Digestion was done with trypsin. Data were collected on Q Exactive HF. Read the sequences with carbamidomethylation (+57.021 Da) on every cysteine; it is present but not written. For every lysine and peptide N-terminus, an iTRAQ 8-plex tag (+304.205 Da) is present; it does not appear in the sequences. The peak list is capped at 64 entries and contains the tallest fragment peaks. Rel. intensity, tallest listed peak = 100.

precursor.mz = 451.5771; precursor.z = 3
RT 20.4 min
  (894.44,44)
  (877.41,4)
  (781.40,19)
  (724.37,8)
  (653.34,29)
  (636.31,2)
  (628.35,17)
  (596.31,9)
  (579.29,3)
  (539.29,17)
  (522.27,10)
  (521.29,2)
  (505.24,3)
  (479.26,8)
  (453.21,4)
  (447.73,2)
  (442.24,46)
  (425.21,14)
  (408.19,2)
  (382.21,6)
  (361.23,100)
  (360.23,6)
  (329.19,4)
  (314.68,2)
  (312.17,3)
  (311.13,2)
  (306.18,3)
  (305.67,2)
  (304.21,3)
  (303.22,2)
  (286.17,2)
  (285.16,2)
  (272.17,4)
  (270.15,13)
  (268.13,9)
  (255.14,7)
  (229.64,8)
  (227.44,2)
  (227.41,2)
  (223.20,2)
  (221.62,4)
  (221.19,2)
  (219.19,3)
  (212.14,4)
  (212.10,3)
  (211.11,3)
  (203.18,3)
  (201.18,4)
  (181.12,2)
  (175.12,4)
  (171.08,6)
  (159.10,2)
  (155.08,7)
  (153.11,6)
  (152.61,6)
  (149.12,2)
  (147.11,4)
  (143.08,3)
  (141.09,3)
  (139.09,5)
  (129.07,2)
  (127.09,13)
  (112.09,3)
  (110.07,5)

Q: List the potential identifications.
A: GPP(+15.99)GAGGPP(+15.99)GPR, fairly high

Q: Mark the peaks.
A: 112.09 = R-17 immonium; 127.09 = GP-28 internal; 129.07 = GA internal; 143.08 = P(+15.99)G-28 internal; 155.08 = GP internal; 171.08 = P(+15.99)G internal; 175.12 = y1; 211.11 = PP(+15.99) internal; 212.10 = GGP internal; 221.62 = y4(2+); 255.14 = y2-17; 268.13 = PP(+15.99)G internal; 270.15 = y5(2+); 272.17 = y2; 312.17 = y3-17; 329.19 = y3; 425.21 = y4-17; 442.24 = y4; 447.73 = y10(2+); 453.21 = PP(+15.99)GAGG internal; 522.27 = y5-17; 539.29 = y5; 579.29 = y6-17; 596.31 = y6; 636.31 = y7-17; 653.34 = y7; 724.37 = y8; 781.40 = y9; 877.41 = y10-17; 894.44 = y10

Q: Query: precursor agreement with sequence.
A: The m/z should be 451.5790 in theory, so the error is -4.2 ppm.

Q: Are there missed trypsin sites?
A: None were missed.

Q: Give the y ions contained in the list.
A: y1, y2, y3, y4, y5, y6, y7, y8, y9 and y10.